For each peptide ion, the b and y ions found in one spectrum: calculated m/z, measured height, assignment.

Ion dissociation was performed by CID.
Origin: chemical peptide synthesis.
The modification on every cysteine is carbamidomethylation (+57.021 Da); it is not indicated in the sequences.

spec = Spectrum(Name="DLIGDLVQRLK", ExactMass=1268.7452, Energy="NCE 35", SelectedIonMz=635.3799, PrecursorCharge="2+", masses=[229.118,260.197,342.202,378.758,399.224,416.298,436.272,464.782,505.785,514.251,521.324,544.357,562.327,577.866,627.335,643.425,726.403,756.509,854.462,871.536,928.557,1010.563,1041.641,1123.647], heights=[21.0,4.0,11.0,11.0,8.0,23.0,6.0,42.0,10.0,17.0,96.0,47.0,4.0,99.0,9.0,32.0,7.0,80.0,5.0,22.0,100.0,15.0,17.0,21.0], assignment=["b2","y2","b3","y6++","b4","y3","y7++","y8++","b9++","b5","y9++","y4","b10++","y10++","b6","y5","b7","y6","b8","y7","y8","b9","y9","b10"])

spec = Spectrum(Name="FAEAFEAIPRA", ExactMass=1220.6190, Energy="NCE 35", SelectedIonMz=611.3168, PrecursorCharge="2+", masses=[219.113,246.156,343.209,348.155,402.224,419.193,437.743,456.293,502.264,527.330,566.261,656.373,695.304,766.341,803.441,874.478,879.425,976.477,1003.521], heights=[6.0,2.0,100.0,11.0,1.0,18.0,1.0,49.0,7.0,37.0,23.0,43.0,19.0,33.0,42.0,18.0,76.0,2.0,12.0], assignment=["b2","y2","y3","b3","y7++","b4","y8++","y4","y9++","y5","b5","y6","b6","b7","y7","y8","b8","b9","y9"])

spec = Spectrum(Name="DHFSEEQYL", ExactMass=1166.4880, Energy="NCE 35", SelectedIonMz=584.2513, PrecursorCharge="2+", masses=[253.093,295.165,423.224,437.172,487.194,518.704,552.266,616.236,745.279,873.337,1036.401], heights=[1.0,21.0,4.0,6.0,2.0,100.0,3.0,4.0,7.0,48.0,22.0], assignment=["b2","y2","y3","b7++","b4","b8++","y4","b5","b6","b7","b8"])

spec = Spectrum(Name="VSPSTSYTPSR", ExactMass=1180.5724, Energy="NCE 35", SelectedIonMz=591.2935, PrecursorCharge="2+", masses=[359.204,460.251,498.243,541.759,559.272,623.315,710.347,722.336,811.394,823.383,995.479], heights=[4.0,4.0,100.0,4.0,1.0,3.0,4.0,3.0,2.0,2.0,5.0], assignment=["y3","y4","y9++","y10++","b6","y5","y6","b7","y7","b8","y9"])

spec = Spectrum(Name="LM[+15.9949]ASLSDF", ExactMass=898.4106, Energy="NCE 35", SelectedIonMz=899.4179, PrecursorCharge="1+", masses=[261.127,332.164,368.145,419.196,481.229,532.280,568.261,619.312,639.298,734.339,786.334], heights=[2.0,13.0,4.0,21.0,5.0,46.0,11.0,18.0,40.0,100.0,5.0], assignment=["b2","b3","y3","b4","y4","b5","y5","b6","y6","b7","y7"])

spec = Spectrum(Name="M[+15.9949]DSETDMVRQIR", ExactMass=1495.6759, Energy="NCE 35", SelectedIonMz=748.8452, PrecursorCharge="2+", masses=[401.739,416.262,459.253,479.144,509.777,574.298,605.247,617.814,661.789,671.431,675.328,695.219,802.472,1081.429,1322.572], heights=[18.0,2.0,2.0,1.0,9.0,2.0,1.0,100.0,1.0,1.0,3.0,9.0,13.0,1.0,3.0], assignment=["y6++","y3","y7++","b4","y8++","y9++","b10++","y10++","b11++","y5","y11++","b6","y6","b9","b11"])

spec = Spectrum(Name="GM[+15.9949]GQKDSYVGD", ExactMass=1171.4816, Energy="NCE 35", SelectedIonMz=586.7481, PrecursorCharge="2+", masses=[191.066,205.064,290.135,390.144,392.180,442.184,453.198,456.209,484.720,491.719,518.239,520.229,540.230,558.237,633.266,655.257,720.298,783.352,883.361,911.411,968.432,982.430,1039.451], heights=[19.0,4.0,13.0,7.0,1.0,14.0,8.0,1.0,2.0,100.0,6.0,52.0,6.0,6.0,8.0,3.0,7.0,7.0,71.0,4.0,21.0,67.0,1.0], assignment=["y2","b2","y3","b4","y7++","b8++","y4","y8++","y9++","b9++","b5","b10++","y5","y10++","b6","y6","b7","y7","b8","y8","y9","b9","b10"])

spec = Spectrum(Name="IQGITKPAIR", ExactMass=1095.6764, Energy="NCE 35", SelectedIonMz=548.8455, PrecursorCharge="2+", masses=[175.119,242.150,288.203,299.171,343.221,359.240,399.763,405.248,412.255,428.274,456.293,492.303,513.303,584.388,641.398,685.436,738.451,798.520,809.488,855.541,922.572,983.600], heights=[10.0,22.0,3.0,22.0,8.0,3.0,4.0,2.0,10.0,72.0,58.0,33.0,19.0,22.0,7.0,76.0,2.0,11.0,2.0,100.0,9.0,1.0], assignment=["y1","b2","y2","b3","y6++","y3","y7++","b8++","b4","y8++","y4","y9++","b5","y5","b6","y6","b7","y7","b8","y8","b9","y9"])

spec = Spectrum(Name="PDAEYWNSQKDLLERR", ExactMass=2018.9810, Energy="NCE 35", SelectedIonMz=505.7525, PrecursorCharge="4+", masses=[166.114,175.119,213.087,284.124,331.220,343.719,382.219,401.233,413.167,420.234,460.263,465.280,529.309,536.615,573.347,576.230,579.629,603.308,615.964,629.847,641.650,667.786,686.431,722.886,724.328,762.309,804.418,845.391,868.939,876.352,923.442], heights=[6.0,2.0,9.0,6.0,2.0,51.0,3.0,4.0,6.0,5.0,3.0,9.0,7.0,42.0,38.0,11.0,14.0,100.0,7.0,47.0,100.0,18.0,3.0,25.0,6.0,3.0,26.0,1.0,7.0,2.0,1.0], assignment=["y2++","y1","b2","b3","y2","y5++","y9+++","y6++","b4","y10+++","y3","y7++","y8++","y12+++","y4","b5","y13+++","y14+++","b15+++","y10++","y15+++","b11++","y5","y11++","b12++","b6","y12++","b14++","y13++","b7","b15++"])

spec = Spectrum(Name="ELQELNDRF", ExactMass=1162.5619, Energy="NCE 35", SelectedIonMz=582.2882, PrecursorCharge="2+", masses=[166.086,243.134,322.187,371.193,397.196,437.214,461.225,499.749,500.235,517.767,551.257,664.341,793.384,842.389,921.442,998.490,1034.526], heights=[2.0,58.0,31.0,1.0,1.0,2.0,15.0,82.0,29.0,2.0,6.0,4.0,16.0,9.0,100.0,7.0,2.0], assignment=["y1","b2","y2","b3","y6++","y3","y7++","b8++","b4","y8++","y4","y5","y6","b7","y7","b8","y8"])

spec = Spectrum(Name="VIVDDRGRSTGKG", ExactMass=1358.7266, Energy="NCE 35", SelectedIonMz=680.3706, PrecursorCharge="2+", masses=[213.160,362.203,409.733,449.235,456.257,467.247,499.773,524.760,542.282,574.294,578.807,605.337,642.855,662.358,698.383,818.459,911.506,933.486], heights=[2.0,3.0,50.0,8.0,2.0,65.0,2.0,5.0,4.0,5.0,6.0,3.0,100.0,35.0,4.0,6.0,4.0,1.0], assignment=["b2","y4","y8++","y5","b8++","y9++","b9++","y10++","b5","y11++","b11++","y6","b12++","y7","b6","y8","b8","y9"])

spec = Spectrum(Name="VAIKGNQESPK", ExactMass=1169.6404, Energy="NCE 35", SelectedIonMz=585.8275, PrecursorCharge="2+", masses=[171.113,244.166,284.197,331.198,412.292,444.233,460.240,469.313,500.775,536.293,702.342,711.415,759.363,840.457,887.458,927.489,1000.542], heights=[1.0,9.0,3.0,10.0,2.0,33.0,2.0,2.0,51.0,17.0,6.0,2.0,100.0,7.0,29.0,12.0,8.0], assignment=["b2","y2","b3","y3","b4","y8++","y4","b5","y9++","y10++","y6","b7","y7","b8","y8","b9","y9"])

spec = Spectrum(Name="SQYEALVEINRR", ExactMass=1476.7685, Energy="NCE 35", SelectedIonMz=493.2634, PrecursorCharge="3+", masses=[216.098,379.161,450.275,485.793,550.315,631.846,687.390], heights=[12.0,1.0,2.0,4.0,16.0,100.0,13.0], assignment=["b2","b3","y7++","y8++","y9++","y10++","y5"])

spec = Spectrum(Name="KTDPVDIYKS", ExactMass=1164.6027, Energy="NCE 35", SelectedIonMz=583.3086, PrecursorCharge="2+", masses=[230.150,234.145,313.163,328.666,345.177,385.208,397.208,411.224,442.230,466.740,468.737,510.292,519.261,530.787,541.298,625.319,656.325,724.388,769.409,821.440,932.472,936.467,1037.515,1060.567], heights=[5.1,10.3,5.1,10.3,46.1,5.1,28.2,5.1,7.7,15.4,10.3,43.6,23.1,76.9,17.9,10.3,41.0,5.1,33.3,100.0,97.4,20.5,48.7,5.1], assignment=["b2","y2","y5++","b6++","b3","b7++","y3","y7++","b4","b8++","y8++","y4","y9++","b9++","b5","y5","b6","y6","b7","y7","b8","y8","y9","b9"])